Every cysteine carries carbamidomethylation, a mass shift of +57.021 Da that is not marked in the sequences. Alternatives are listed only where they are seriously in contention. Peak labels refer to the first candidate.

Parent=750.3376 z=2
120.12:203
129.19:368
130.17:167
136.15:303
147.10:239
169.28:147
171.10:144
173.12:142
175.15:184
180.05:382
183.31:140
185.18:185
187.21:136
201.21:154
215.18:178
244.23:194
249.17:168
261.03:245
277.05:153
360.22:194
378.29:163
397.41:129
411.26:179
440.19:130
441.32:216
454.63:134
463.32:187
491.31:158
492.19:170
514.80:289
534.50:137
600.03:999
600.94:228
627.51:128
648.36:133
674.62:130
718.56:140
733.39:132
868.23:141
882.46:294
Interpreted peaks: y1 at 147.10; y4 at 463.32; y6 at 648.36; y8 at 882.46; y1-H2O at 129.19; b5-H2O at 600.03; b2 or y2 at 261.03; imm. F at 120.12; b5-H2O 13C at 600.94
Likeliest peptide: LM[+15.9949]EDISFNASDNK
Reliability: 99%
Chemical formula: C62H98N16O25S
Error: -0.2 ppm
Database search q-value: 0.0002
Precursor neutral mass: 1498.661 Da
Residues the ladder does not order: L1-I5, S6-F7, N8-A9, S10-N12

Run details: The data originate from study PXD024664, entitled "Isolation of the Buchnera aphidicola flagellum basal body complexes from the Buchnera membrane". Sampled organism(s): Buchnera aphidicola str. APS (Acyrthosiphon pisum). Buchnera cells isolated from pea aphids, lysed (lysozyme, EDTA, Triton, DNase), pH 10, 5000g spins, 30,000g pellet in TET buffer; SDS-PAGE bands excised; C18 nanoLC-MS/MS on Orbitrap Fusion, HCD; SEQUEST/Proteome Discoverer. Experimental condition: strain: APS (symbiont of Acyrthosiphon pisum); material: Buchnera cells isolated from pea aphids; host: Acyrthosiphon pisum line LSR1, 4th instar. Protein cleavage by trypsin. The instrument was Orbitrap Fusion. MS2 resolution: low (0.5 m/z tolerance).